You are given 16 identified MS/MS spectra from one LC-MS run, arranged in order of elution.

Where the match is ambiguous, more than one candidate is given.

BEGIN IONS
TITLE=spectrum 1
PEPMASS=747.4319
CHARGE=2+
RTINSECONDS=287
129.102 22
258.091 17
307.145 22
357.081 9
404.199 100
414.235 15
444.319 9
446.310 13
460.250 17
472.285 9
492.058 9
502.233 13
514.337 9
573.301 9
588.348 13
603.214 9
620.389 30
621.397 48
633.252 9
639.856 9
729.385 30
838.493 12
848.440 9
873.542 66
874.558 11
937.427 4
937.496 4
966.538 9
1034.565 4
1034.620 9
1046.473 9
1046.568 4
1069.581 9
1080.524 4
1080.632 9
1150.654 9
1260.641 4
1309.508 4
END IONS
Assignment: SKQALQHLKPSTR (strong)
Molecular formula: C64H112N22O19 | Neutral mass: 1492.849 Da
What each peak is:
ion	m/z
y4+	460.250
y5+	588.348
y11++	639.856
y7+	838.493
y8+	966.538
b9+	1034.620
y10+	1150.654

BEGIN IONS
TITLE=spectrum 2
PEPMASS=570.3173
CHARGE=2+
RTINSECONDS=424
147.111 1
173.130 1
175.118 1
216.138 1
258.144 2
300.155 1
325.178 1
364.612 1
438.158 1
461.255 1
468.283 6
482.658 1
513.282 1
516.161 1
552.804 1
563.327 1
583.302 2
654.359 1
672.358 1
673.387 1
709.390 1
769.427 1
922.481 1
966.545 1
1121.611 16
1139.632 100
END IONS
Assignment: TVGISVDHRR (strong)
Molecular formula: C47H82N18O15 | Neutral mass: 1138.620 Da
What each peak is:
ion	m/z
a2+	173.130
y1+	175.118
b3+	258.144
y8-H2O++	461.255
y3+	468.283
y4+	583.302
b7+	672.358
y8-NH3+	922.481

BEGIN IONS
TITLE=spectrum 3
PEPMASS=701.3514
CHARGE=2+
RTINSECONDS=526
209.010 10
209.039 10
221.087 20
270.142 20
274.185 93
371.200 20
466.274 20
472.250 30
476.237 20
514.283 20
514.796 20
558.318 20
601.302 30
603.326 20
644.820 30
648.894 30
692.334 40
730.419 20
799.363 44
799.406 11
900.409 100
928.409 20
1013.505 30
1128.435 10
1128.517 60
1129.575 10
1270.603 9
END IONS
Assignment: LSSTLTGHESDVR (very strong)
Molecular formula: C57H96N18O23 | Neutral mass: 1400.688 Da
What each peak is:
ion	m/z
b3-H2O+	270.142
y2+	274.185
b4-H2O+	371.200
y4+	476.237
y11++	601.302
b6+	603.326
y12++	644.820
precursor-H2O++	692.334
y7+	799.363
y8+	900.409
b10+	1013.505
b11+	1128.517
y12-H2O+	1270.603

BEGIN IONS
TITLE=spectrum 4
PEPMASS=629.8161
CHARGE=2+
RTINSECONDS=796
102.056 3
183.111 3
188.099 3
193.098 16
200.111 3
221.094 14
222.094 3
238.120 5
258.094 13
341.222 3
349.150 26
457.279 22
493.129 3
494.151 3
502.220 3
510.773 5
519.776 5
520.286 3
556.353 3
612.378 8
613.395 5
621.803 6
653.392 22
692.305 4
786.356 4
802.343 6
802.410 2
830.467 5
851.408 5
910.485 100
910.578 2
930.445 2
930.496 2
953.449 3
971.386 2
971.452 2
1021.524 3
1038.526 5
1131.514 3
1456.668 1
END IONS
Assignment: GYQPC[Carbamidomethyl]PVPNVK (very strong)
Molecular formula: C56H87N15O16S | Neutral mass: 1257.618 Da
What each peak is:
ion	m/z
a2+	193.098
b2+	221.094
internal PC[Carbamidomethyl]	258.094
b3+	349.150
y4+	457.279
y9++	519.776
y5+	556.353
y6+	653.392
b7+	802.343
y8+	910.485
y9-NH3+	1021.524
y9+	1038.526

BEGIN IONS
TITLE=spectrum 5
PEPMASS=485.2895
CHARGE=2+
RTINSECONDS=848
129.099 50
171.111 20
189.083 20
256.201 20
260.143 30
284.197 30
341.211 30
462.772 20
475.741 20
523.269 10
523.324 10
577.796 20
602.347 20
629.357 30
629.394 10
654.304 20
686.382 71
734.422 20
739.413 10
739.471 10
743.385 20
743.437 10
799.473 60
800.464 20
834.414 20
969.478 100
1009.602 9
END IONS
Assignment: VAIGPANISK (strong)
Molecular formula: C43H76N12O13 | Neutral mass: 968.564 Da
What each peak is:
ion	m/z
b2+	171.111
a3+	256.201
b3+	284.197
y6+	629.357
y7+	686.382
y8+	799.473

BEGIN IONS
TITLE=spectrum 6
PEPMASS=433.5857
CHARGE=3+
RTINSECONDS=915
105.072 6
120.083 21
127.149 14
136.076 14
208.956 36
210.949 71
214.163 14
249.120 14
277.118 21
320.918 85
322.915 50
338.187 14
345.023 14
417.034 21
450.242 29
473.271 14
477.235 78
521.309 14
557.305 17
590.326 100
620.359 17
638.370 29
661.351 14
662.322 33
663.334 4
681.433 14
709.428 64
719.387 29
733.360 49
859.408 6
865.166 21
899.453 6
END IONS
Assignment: IPVQTVAISSQR (strong)
Molecular formula: C56H99N17O18 | Neutral mass: 1297.735 Da
What each peak is:
ion	m/z
y4+	477.235
b5-H2O+	521.309
y5+	590.326
y6+	661.351
a7+	681.433
b7+	709.428

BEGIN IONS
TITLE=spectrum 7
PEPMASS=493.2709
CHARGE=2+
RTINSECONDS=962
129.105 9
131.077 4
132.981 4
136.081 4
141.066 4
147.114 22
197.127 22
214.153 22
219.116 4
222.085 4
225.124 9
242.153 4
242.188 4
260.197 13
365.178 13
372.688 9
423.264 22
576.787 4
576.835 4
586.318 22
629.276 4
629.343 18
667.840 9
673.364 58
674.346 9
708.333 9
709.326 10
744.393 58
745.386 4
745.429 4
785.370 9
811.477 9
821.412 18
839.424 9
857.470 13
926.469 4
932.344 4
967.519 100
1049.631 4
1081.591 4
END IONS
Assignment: QLASYYIK (very strong)
Molecular formula: C47H72N10O13 | Neutral mass: 984.527 Da
What each peak is:
ion	m/z
y1+	147.114
a2+	214.153
b2-NH3+	225.124
b2+	242.153
y2-H2O+	242.188
y2+	260.197
y3+	423.264
y4+	586.318
y5+	673.364
b6-H2O+	708.333
b6-NH3+	709.326
y6+	744.393
b7-H2O+	821.412
b7+	839.424
y7+	857.470

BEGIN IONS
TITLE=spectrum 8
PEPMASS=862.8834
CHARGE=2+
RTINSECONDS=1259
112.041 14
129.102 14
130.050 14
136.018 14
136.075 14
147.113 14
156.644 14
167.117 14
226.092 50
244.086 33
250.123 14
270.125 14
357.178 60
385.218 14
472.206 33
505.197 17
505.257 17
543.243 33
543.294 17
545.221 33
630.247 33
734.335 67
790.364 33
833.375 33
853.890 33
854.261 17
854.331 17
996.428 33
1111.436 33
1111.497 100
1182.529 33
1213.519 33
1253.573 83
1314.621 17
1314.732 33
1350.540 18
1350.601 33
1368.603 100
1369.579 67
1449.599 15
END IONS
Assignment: [Acetyl]-SNIDAADYVEAENGSK (strong)
Molecular formula: C71H109N19O31 | Neutral mass: 1723.752 Da
What each peak is:
ion	m/z
y1-H2O+	129.102
b1+	130.050
imm Y	136.075
y1+	147.113
b3+	357.178
b4+	472.206
b5+	543.243
y7+	734.335
precursor-H2O++	853.890
y10+	1111.497
y11+	1182.529
y12+	1253.573
y13-H2O+	1350.601
y13+	1368.603

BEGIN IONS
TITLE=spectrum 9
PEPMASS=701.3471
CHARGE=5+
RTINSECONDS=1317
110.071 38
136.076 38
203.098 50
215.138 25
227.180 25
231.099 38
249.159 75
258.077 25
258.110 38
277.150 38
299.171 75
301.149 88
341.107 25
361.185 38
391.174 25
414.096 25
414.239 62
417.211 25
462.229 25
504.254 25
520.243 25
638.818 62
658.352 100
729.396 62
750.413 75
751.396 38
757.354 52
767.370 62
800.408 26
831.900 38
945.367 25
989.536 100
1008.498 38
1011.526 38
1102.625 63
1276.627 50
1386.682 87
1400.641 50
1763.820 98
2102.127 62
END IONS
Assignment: INAYQSSPC[Carbamidomethyl]HIELILTEEQDNVEKAEESKK (strong)
Molecular formula: C149H240N40O55S | Neutral mass: 3501.699 Da
What each peak is:
ion	m/z
imm H	110.071
imm Y	136.076
b3+	299.171
b4+	462.229
y11++	638.818
b13++	757.354
y13++	767.370
y14++	831.900
y11+	1276.627
y12-H2O+	1386.682
b12+	1400.641
y15+	1763.820

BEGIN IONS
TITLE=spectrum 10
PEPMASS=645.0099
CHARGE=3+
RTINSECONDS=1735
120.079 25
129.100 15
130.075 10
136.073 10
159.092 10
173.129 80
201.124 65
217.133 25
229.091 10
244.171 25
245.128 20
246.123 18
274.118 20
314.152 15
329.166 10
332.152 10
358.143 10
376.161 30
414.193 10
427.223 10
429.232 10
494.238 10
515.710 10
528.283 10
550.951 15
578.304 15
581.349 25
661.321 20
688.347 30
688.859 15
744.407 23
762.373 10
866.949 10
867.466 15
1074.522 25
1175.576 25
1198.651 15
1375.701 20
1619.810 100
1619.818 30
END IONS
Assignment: SIIPFSITDSQYGHLVR (strong)
Molecular formula: C88H137N23O26 | Neutral mass: 1932.008 Da
What each peak is:
ion	m/z
imm F	120.079
imm Y	136.073
a2+	173.129
b2+	201.124
internal PF-CO	217.133
internal PF	245.128
y15+++	578.304
y5+	581.349
y12++	688.347
y6+	744.407
y15++	866.949
y9+	1074.522
y10+	1175.576
y12+	1375.701
y14+	1619.818

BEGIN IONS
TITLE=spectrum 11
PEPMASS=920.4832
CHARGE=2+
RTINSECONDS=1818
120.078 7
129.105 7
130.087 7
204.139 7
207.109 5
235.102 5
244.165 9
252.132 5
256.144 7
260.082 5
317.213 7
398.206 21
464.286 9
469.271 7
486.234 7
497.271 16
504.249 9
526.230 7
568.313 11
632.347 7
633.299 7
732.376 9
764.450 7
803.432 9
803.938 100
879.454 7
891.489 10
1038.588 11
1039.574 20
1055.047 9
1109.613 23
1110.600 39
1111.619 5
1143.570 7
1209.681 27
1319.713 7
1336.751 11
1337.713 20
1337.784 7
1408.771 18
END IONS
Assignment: YAPTAQVAFQEGIFLGK (strong)
Molecular formula: C87H130N20O24 | Neutral mass: 1838.952 Da
What each peak is:
ion	m/z
imm F	120.078
y1-NH3+	130.087
y3+	317.213
internal PTAQ	398.206
y4+	464.286
b5-H2O+	486.234
internal PTAQV	497.271
b5+	504.249
y15++	803.432
y8+	891.489
y10+	1109.613
y12-NH3+	1319.713
y12+	1336.751

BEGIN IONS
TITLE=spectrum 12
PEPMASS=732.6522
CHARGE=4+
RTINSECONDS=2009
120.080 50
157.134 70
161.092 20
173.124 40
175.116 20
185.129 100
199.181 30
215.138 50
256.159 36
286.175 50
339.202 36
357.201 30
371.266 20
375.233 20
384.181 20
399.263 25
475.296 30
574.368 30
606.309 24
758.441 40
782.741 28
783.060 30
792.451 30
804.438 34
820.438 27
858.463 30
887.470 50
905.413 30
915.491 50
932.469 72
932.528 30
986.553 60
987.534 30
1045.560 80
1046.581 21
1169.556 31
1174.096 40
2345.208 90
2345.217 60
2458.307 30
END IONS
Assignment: ALATILPEPLRDGTFSSILQDDVATKR (strong)
Molecular formula: C129H215N35O42 | Neutral mass: 2926.580 Da
What each peak is:
ion	m/z
imm F	120.080
a2+	157.134
y1+	175.116
b2+	185.129
internal LAT	286.175
b4-H2O+	339.202
y4+	475.296
y5+	574.368
y8+	932.469
y9+	1045.560
y21+	2345.208
y22+	2458.307

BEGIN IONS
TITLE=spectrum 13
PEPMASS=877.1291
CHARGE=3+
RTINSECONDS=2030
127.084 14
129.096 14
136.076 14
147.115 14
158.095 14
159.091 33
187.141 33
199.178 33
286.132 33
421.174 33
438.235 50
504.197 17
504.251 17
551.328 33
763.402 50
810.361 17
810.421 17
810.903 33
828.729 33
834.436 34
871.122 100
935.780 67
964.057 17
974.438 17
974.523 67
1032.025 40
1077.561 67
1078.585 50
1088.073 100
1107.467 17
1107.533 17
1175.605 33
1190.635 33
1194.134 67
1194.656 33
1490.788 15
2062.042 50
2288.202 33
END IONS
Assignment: QNVLLNSQLGEDKLGWAFGVGLDR (strong)
Molecular formula: C117H185N33O36 | Neutral mass: 2628.365 Da
What each peak is:
ion	m/z
y1-NH3+	158.095
imm W	159.091
b4-NH3+	438.235
b5-NH3+	551.328
y7+	763.402
y15++	810.421
y8+	834.436
precursor-H2O+++	871.122
y10+	1077.561
y20++	1088.073
y11+	1190.635
y22++	1194.134
y19+	2062.042
y21+	2288.202

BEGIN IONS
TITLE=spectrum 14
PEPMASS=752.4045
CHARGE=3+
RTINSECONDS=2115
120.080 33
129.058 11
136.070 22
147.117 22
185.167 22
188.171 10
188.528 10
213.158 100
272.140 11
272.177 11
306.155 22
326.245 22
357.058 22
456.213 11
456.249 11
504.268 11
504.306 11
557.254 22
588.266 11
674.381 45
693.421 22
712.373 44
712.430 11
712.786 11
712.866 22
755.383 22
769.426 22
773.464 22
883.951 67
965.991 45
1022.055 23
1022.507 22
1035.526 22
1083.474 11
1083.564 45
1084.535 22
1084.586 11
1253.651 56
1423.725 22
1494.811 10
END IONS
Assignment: VLIYGAGSAGLGIADQIVNHMR (strong)
Molecular formula: C99H163N29O29S | Neutral mass: 2254.192 Da
What each peak is:
ion	m/z
a2+	185.167
b2+	213.158
y2+	306.155
b3+	326.245
y4+	557.254
b7+	674.381
y13++	712.373
y6+	769.426
y18++	883.951
y11+	1253.651
y13+	1423.725
y14+	1494.811

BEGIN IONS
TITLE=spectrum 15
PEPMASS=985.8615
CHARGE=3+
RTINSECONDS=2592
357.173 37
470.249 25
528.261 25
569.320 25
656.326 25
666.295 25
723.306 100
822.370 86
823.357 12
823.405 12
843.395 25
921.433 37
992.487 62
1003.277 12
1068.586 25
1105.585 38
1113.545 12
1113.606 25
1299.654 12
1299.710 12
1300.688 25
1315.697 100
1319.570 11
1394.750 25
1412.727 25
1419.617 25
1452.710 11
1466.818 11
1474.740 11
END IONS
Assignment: LQDIVTTTQLADLDLPILAVVGSQSC[Carbamidomethyl]GK (strong)
Molecular formula: C128H219N33O44S | Neutral mass: 2954.563 Da
What each peak is:
ion	m/z
b3+	357.173
b4+	470.249
b5+	569.320
y6+	666.295
y7+	723.306
y8+	822.370
y9+	921.433
y10+	992.487
y11+	1105.585
b10+	1113.606
b12+	1299.654
y13+	1315.697
b13-H2O+	1394.750
y27-H2O++	1412.727

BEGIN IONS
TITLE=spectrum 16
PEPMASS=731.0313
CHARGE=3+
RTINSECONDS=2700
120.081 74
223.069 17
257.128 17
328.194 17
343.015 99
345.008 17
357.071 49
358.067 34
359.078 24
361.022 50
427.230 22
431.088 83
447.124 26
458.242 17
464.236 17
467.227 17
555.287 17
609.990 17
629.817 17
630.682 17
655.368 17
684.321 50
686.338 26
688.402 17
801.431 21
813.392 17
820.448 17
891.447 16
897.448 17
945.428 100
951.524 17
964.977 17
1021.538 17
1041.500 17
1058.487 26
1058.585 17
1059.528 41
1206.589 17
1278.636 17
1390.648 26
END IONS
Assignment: QNLAGAFVNAFLNFGYTTDK (strong)
Molecular formula: C101H147N25O30 | Neutral mass: 2190.072 Da
What each peak is:
ion	m/z
imm F	120.081
a3+	328.194
b4+	427.230
y4+	464.236
b5-NH3+	467.227
b6+	555.287
y6+	684.321
b8+	801.431
b9-H2O+	897.448
y8+	945.428
y9-NH3+	1041.500
y12+	1390.648

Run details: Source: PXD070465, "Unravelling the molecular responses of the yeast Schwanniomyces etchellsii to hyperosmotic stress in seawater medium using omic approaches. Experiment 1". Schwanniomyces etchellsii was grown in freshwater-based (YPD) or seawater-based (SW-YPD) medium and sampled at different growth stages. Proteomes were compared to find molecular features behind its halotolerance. The sample: organism: Schwanniomyces etchellsii; strain: CECT 11406; material: yeast cells. The proteins underwent trypsin digestion. Spectrometer: TripleTOF 6600+.